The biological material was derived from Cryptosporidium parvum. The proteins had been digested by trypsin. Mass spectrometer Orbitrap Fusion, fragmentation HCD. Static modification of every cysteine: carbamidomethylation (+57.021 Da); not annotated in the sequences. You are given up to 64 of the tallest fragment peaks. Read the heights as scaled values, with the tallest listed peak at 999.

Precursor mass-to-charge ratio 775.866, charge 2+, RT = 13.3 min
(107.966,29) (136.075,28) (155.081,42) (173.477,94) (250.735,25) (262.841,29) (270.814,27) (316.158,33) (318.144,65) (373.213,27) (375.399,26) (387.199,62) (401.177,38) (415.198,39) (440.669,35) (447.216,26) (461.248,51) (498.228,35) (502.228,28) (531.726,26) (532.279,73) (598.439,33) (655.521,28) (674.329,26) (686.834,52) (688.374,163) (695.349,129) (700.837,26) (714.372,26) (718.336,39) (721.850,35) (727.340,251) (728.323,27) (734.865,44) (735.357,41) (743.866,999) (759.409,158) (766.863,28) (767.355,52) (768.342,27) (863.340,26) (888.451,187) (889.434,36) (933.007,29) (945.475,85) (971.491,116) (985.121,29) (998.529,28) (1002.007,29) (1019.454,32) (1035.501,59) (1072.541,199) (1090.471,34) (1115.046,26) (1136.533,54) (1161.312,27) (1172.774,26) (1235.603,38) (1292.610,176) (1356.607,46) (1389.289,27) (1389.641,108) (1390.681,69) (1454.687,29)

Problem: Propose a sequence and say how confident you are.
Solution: PPGYTM(ox)EAGVAQGTR
P(correct): 0.99
Next best: none in contention

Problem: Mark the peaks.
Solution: imm(Y) (136.075) | y3-NH3 (316.158) | int(PGY) (318.144) | a4 (387.199) | b4 (415.198) | y4 (461.248) | b5-H2O (498.228) | y5 (532.279) | y7 (688.374) | y14-H2O++ (718.336) | y14++ (727.340) | b7-CH4SO (728.323) | p-CH4SO++ (743.866) | y8 (759.409) | p-H2O++ (766.863) | p-NH3++ (767.355) | y9 (888.451) | y10-CH4SO (971.491) | b10 (1019.454) | y10 (1035.501) | y11-CH4SO (1072.541) | b11 (1090.471) | y11 (1136.533) | y12-CH4SO (1235.603) | y13 (1356.607)